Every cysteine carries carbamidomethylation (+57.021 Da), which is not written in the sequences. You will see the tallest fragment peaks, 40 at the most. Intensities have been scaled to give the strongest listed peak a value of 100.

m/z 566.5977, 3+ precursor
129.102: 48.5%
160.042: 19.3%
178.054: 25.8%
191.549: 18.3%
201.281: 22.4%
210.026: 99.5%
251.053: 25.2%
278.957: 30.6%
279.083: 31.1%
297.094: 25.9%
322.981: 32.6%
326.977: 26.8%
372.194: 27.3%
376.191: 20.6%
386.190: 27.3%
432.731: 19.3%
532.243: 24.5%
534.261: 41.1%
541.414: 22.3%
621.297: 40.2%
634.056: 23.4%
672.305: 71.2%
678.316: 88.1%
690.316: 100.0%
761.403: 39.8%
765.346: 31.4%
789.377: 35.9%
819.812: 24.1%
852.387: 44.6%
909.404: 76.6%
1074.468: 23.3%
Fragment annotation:
m/z 376.191: y4
m/z 386.190: b9-H2O(2+)
m/z 532.243: b6
m/z 534.261: y6
m/z 621.297: y7
m/z 672.305: b8-H2O
m/z 678.316: y8
m/z 690.316: b8
m/z 765.346: y9
m/z 789.377: b9
m/z 852.387: y10
m/z 909.404: y11
Ranking:
1. RGSSGSGTVGSSGSGTGGSR (0.90)
Mods: none; Calculated mass: 1696.7725 Da; Mass error: -0.7 ppm; Explained intensity: 51%; Bonds covered: 9 of 19; Neutral mass: 1696.771 Da; Order not fixed by the main ion series: R1-S6, G7-T8, G15-T16, G17-R20

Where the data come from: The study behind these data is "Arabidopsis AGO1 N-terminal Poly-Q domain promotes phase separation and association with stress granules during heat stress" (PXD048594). Sample source (organism): Arabidopsis thaliana. Experimental condition: material: seedlings, GFP immunoprecipitate. Proteolysis: trypsin. Instrument = Q Exactive Plus.